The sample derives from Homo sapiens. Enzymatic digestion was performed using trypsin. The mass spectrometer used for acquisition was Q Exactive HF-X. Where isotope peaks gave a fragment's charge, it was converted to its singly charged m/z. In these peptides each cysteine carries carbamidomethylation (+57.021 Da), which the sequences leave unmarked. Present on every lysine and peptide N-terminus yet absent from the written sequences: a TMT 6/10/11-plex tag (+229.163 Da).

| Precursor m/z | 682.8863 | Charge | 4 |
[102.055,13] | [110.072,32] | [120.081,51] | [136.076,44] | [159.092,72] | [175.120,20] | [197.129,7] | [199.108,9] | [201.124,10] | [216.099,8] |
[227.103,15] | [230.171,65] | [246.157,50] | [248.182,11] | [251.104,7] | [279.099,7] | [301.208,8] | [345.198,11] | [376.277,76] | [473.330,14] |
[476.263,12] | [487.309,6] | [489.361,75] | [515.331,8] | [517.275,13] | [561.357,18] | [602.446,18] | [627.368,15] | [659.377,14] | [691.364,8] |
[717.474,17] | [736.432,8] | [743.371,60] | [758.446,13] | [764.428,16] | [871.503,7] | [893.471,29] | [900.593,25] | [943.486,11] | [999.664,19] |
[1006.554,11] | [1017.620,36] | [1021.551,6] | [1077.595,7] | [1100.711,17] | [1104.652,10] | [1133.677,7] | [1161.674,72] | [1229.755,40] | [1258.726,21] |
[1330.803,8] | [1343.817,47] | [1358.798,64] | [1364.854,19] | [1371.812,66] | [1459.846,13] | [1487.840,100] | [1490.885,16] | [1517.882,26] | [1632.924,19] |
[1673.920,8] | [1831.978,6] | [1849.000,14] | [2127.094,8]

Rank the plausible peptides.
AMLKDSGPLFNTDYDILK
How sure: very high

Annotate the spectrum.
120.08: immonium F; 136.08: immonium Y; 230.17: tag ion; 301.21: b1; 376.28: y1; 489.36: y2; 602.45: y3; 717.47: y4; 1017.62: b5; 1104.65: b6; 1133.68: a7; 1161.67: b7; 1258.73: b8; 1343.82: a9; 1371.81: b9; 1632.92: b11; 1831.98: b13-17; 1849.00: b13; 2127.09: b15

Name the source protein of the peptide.
DNA polymerase delta subunit 3 (POLD3, Q15054), residues 106 to 123.

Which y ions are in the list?
y1, y2, y3 and y4.